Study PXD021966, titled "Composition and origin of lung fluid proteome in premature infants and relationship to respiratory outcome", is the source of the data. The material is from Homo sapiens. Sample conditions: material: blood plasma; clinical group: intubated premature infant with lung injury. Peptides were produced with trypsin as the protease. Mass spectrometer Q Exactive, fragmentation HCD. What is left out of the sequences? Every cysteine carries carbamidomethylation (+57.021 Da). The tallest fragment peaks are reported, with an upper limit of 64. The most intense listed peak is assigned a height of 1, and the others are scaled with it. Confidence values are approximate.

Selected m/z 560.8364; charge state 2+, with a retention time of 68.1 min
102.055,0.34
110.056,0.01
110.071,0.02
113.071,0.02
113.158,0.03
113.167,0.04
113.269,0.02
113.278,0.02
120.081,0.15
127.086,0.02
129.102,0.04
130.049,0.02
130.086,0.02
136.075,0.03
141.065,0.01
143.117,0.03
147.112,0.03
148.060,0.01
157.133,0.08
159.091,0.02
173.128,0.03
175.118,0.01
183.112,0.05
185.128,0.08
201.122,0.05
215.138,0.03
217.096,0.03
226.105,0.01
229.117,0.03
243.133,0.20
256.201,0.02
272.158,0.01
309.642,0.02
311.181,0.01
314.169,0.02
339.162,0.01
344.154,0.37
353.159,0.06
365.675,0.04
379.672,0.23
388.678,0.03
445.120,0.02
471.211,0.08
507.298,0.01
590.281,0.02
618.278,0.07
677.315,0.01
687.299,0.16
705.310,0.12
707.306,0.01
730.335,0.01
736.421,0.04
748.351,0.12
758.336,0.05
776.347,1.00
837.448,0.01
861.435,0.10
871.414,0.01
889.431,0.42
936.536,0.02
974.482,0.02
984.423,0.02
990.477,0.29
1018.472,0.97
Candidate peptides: unknown
Precursor neutral mass: 1119.658 Da